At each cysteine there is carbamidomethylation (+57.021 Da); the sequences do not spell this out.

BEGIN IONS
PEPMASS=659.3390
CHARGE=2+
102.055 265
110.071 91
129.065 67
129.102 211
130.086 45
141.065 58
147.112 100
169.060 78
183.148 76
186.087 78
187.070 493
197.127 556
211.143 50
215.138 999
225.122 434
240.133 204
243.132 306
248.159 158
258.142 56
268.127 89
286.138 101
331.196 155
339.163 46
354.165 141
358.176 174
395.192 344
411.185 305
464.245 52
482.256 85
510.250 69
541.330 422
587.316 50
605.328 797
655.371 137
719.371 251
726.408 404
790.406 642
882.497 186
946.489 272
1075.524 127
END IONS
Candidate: ELEGVANPIM[Oxidation]TK
Estimated confidence: 99%
Other contenders: -
PTMs: oxidation on M10 | Formula: C56H96N14O20S | Calculated monoisotopic mass: 1316.6646 Da | Explained intensity: 87% | Cleavages seen: 8 of 11 | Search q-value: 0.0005 | Source protein: Hsp70 family chaperone (DASC09_012550, A0AAV5QHI8) | Protein positions: 600-611 | Order taken from the database: E1-L2, G4-V5, P8-I9
Ion assignments:
147.11 → y1
248.16 → y2
395.19 → y3
605.33 → y5
719.37 → y6
790.41 → y7
946.49 → y9
1075.52 → y10
243.13 → b2
129.10 → y1-H2O
130.09 → y1-NH3
331.20 → y3-CH4SO
541.33 → y5-CH4SO
587.32 → y5-H2O
655.37 → y6-CH4SO
726.41 → y7-CH4SO
882.50 → y9-CH4SO
225.12 → b2-H2O
354.17 → b3-H2O
411.19 → b4-H2O
510.25 → b5-H2O
102.06 → a1
215.14 → a2
169.06 → internal-EG-H2O
183.15 → internal-PI-CO
186.09 → internal-AN
187.07 → internal-EG
211.14 → internal-PI
268.13 → internal-EGV-H2O
286.14 → internal-EGV
358.18 → internal-PIM[Oxidation]

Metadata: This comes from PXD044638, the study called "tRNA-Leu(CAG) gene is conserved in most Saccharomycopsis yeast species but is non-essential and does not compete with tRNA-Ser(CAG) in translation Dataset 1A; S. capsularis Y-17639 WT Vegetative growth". Organism of origin: Saccharomycopsis capsularis. The study tests whether the conserved tRNA-Leu(CAG) gene in Saccharomycopsis yeasts leads to leucine translation of CUG codons, which are normally read as serine. This dataset holds proteomics of wild-type S. capsularis grown vegetatively on YPD agar, measured as whole cell lysates or pseudo-fractions. Sample details: strain: NRRL Y-17639; genotype: wild type; material: cells; medium: YPD agar; time: vegetative growth, 3 days. Protease: trypsin. The mass spectrometer was Q Exactive. Where isotope peaks gave a fragment's charge, it was converted to its singly charged m/z.